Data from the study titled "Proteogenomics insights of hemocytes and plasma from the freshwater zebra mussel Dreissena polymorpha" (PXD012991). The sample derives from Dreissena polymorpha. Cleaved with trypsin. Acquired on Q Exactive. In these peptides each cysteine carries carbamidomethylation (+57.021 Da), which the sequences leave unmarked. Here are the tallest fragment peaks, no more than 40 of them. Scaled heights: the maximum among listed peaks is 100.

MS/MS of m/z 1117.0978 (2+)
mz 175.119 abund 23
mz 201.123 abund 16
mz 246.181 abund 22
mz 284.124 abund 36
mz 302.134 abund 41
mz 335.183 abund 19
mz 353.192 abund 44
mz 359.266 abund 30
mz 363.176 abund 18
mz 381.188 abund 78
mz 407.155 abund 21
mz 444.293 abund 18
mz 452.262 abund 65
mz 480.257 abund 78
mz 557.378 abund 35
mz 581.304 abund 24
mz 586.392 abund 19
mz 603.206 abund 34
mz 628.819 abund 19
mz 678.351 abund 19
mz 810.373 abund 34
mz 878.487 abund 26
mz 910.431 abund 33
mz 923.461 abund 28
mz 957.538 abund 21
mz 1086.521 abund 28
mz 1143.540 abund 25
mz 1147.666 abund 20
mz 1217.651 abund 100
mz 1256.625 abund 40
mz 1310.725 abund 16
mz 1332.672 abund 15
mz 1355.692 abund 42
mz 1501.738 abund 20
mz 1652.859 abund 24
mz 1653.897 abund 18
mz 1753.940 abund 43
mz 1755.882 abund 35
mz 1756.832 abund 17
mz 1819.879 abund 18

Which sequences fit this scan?
VGSHVTGGDIYGLVYENILVK (confidence 0.99)

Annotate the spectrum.
246.181: y2, 359.266: y3, 586.392: y5, 878.487: y7, 1147.666: y10, 1310.725: y11, 1753.940: y16, 381.188: b4, 480.257: b5, 581.304: b6, 810.373: b9, 923.461: b10, 1086.521: b11, 1143.540: b12, 1256.625: b13, 628.819: b13^2+, 1355.692: b14, 678.351: b14^2+, 363.176: b4-H2O, 353.192: a4, 452.262: a5, 201.123: internal VT, 407.155: internal YEN

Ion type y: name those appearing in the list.
y2, y3, y5, y7, y10, y11 and y16.